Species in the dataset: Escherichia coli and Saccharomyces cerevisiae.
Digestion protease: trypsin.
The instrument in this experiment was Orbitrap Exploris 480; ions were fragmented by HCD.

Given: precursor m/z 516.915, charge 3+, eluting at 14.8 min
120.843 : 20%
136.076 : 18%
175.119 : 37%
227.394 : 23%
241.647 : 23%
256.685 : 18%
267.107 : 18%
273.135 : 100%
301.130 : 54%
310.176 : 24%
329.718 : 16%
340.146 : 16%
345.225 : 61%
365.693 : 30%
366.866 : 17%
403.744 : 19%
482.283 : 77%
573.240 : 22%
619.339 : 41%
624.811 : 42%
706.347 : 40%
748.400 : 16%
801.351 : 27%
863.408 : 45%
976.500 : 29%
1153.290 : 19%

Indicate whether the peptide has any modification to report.
No modifications to list.

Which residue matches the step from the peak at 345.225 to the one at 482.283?
Difference 137.058, in line with histidine (H) (residue mass 137.059).

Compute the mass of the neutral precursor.
The m/z less the proton mass (1.00728), all multiplied by 3, is 1547.723 Da.

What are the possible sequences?
HYGSQIDEHHAVR [99%]

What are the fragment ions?
136.076 immonium Y | 175.119 y(1) | 241.647 y(4)²⁺ | 267.107 internal EH | 273.135 a(2) | 301.130 b(2) | 310.176 y(5)²⁺ | 340.146 b(3)-H2O | 345.225 y(3) | 365.693 y(6)-H2O²⁺ | 482.283 y(4) | 573.240 b(5) | 619.339 y(5) | 624.811 y(11)²⁺ | 706.347 y(12)²⁺ | 801.351 b(7) | 863.408 y(7) | 976.500 y(8)

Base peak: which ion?
The peak at m/z 273.135 belongs to a(2), i.e. the first 2 residues (HY), charge 1+, minus CO.

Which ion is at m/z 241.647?
The signal at m/z 241.647 is annotated y(4)²⁺: the last 4 residues (HAVR), charge 2+.